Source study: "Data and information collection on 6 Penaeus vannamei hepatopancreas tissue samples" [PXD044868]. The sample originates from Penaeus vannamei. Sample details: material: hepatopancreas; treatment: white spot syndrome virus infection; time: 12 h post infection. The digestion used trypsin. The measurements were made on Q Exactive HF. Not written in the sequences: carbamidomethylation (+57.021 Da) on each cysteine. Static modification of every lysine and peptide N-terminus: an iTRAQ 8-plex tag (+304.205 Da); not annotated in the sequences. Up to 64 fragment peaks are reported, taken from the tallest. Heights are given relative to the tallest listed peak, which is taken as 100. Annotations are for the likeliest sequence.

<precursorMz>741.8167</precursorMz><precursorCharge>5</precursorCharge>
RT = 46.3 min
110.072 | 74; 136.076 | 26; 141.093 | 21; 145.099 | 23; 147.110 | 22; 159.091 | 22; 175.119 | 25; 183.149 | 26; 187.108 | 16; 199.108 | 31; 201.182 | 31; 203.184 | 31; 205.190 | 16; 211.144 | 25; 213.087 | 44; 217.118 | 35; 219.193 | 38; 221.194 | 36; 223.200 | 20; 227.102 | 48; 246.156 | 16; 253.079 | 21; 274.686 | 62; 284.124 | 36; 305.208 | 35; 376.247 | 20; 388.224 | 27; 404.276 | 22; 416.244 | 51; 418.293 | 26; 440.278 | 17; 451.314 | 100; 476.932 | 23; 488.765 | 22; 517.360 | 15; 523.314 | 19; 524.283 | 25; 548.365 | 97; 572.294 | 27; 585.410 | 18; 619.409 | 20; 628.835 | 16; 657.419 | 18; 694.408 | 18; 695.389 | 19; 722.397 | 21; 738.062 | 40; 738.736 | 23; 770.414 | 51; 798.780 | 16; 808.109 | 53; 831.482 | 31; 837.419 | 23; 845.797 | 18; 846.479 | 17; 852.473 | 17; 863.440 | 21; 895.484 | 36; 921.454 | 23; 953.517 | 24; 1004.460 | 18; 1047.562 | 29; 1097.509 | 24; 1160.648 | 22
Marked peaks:
mz,ion
451.314,y1 +K
548.365,y2 +P
274.686,y2^2
619.409,y3 +A
831.482,y5 +PD
416.244,y5^2
921.454,b5
895.484,b10^2
738.062,b14^3
770.414,b15^3 +P
808.109,b16^3 +I
845.797,b17^3 +I
284.124,internal-PDA
110.072,Imm-H
159.091,Imm-W
305.208,whole tag
Candidate: EWSVDIHGEKPPVEPIILPEPDAPK (90%)
Modified residues: only the fixed ones
Molecular formula: C150[13C]21H270N39[15N]3O48
Calculated monoisotopic mass: 3704.0593 Da
Error: -3.3 ppm
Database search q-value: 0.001
Precursor neutral mass: 3704.047 Da